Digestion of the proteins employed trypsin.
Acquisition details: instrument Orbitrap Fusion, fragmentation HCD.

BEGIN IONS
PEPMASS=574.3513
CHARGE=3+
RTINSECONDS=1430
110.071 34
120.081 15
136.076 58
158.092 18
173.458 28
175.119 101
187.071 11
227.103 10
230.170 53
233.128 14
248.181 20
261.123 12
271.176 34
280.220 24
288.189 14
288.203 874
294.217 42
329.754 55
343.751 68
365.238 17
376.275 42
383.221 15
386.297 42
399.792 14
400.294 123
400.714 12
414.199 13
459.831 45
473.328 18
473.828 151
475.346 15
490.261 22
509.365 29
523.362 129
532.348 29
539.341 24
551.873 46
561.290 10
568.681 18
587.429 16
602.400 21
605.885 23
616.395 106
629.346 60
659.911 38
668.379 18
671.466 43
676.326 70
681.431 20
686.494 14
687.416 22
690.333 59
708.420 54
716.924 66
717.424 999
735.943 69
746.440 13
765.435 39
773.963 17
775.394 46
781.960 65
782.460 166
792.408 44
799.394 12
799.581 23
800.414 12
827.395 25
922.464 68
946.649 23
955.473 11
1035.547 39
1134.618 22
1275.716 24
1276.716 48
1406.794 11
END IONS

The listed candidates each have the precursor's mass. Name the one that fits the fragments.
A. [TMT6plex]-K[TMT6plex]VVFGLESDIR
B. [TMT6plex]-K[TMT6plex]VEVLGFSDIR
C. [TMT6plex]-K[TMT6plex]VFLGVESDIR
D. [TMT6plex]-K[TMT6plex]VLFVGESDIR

Option D. Matches (b and y ions) = 14 for A, 13 for B, 17 for C and 22 for D.

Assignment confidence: 99%
Annotation:
mz,ion
175.119,y1 +R
288.203,y2 +I
490.261,y4 +SD
676.326,y6 +GE
775.394,y7 +V
922.464,y8 +F
1035.547,y9 +L
1134.618,y10 +V
587.429,b1 +[TMT6plex]-K[TMT6plex]
294.217,b1^2
686.494,b2 +V
343.751,b2^2
799.581,b3 +L
400.294,b3^2
946.649,b4 +F
473.828,b4^2
523.362,b5^2 +V
551.873,b6^2 +G
616.395,b7^2 +E
659.911,b8^2 +S
717.424,b9^2 +D
773.963,b10^2 +I
158.092,y1-NH3
271.176,y2-NH3
708.420,b9-H2O^2
187.071,internal GE
120.081,immonium F
230.170,cleaved tag